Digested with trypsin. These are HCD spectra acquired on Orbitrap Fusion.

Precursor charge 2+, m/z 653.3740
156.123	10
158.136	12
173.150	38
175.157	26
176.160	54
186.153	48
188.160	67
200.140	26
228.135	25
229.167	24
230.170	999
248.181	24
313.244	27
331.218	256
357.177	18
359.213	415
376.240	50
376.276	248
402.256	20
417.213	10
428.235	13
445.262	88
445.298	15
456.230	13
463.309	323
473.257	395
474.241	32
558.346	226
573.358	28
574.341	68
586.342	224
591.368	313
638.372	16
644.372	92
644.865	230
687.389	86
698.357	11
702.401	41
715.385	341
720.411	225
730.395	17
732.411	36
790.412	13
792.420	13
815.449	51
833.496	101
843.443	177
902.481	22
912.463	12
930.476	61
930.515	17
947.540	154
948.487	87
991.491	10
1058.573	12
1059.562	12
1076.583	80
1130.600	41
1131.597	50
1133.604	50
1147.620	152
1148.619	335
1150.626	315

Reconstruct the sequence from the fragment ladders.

The precursor at m/z 653.3740, charge 2+, has a neutral mass of 1304.733 Da.

The y series goes from the C-terminus, and its starting value is water plus a proton (19.018):
y1 376.276: +357.258 = K(+229.16)
y2 463.309: +87.033 = S
y3 591.368: +128.059 = Q
y4 720.411: +129.043 = E
y5 833.496: +113.085 = L/I
y6 947.540: +114.044 = N
Last y -> MH+ (whole peptide): 358.20 = E with the terminal +229.16

Series: b; read from: N-terminus; start: a proton (1.007):
b1 359.213: +358.206 = E with the terminal +229.16
b2 473.257: +114.044 = N
b3 586.342: +113.085 = L/I
b4 715.385: +129.043 = E
b5 843.443: +128.058 = Q
b6 930.476: +87.033 = S
Last b ion to whole peptide (MH+, less water): 357.25 = K(+229.16)

The peptide assignment is (tmt)-ENLEQSK(tmt), for which the calculated mass is 1304.734 Da. The ladders do not distinguish L from I.

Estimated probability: 0.99
Assigned peaks:
230.170,tag ion
359.213,b1
473.257,b2
715.385,b4
463.309,y2
591.368,y3
331.218,a1
376.276,y1
644.865,precursor-NH3 2+
558.346,a3
720.411,y4
586.342,b3
843.443,b5
947.540,y6
833.496,y5
644.372,precursor-H2O 2+
445.262,a2
687.389,a4
574.341,y3-NH3
930.476,b6
815.449,a5
702.401,y4-H2O
573.358,y3-H2O
200.140,internal NL-CO
228.135,internal NL
902.481,a6
357.177,internal NLE
930.515,y6-NH3
445.298,y2-H2O
456.230,b2-NH3
912.463,b6-H2O
698.357,b4-NH3